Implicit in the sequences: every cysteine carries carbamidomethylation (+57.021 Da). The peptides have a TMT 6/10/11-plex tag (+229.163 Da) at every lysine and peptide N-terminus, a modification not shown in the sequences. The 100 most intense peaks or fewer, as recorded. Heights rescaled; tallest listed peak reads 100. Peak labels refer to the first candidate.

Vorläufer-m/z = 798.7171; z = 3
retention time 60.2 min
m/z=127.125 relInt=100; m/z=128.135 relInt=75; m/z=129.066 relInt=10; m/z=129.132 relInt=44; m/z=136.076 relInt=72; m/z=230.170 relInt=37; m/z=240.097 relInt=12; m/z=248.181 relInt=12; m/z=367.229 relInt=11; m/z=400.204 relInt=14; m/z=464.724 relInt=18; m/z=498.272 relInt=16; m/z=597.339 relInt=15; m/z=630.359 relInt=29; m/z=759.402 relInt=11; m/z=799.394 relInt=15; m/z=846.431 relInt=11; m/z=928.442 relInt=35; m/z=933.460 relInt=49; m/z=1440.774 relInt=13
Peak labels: y6 (630.359), y7 +E (759.402), y8 +S (846.431), y9 +S (933.460), b1 +H (367.229), b2 +M (498.272), b3 +V (597.339), b5^2+ +SD (400.204), b6 +E (928.442), b6^2+ (464.724), immonium Y (136.076), tag ion (230.170), reporter (127.125), reporter (128.135), reporter (129.132)
Best candidate: HMVSDEYEQLSSEALEAAR
Confidence: very high, 99%
Modifications: only the fixed ones; Precursor mass error: -3.2 ppm; Protein: Large ribosomal subunit protein uL16 (rpl10, Q7ZV96); Position in protein: 51-69; Organism: Danio rerio; Measured neutral mass: 2393.129 Da; Termini: one end was not made by the enzyme; Residues whose order the peaks leave open: S4-D5, Y7-L10, A14-R19

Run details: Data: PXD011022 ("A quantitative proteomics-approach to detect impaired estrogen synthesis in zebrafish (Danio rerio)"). Organism(s): Danio rerio. Sample conditions: material: liver; time: 21 days exposure. Proteins were digested with trypsin. Data were collected on Q Exactive.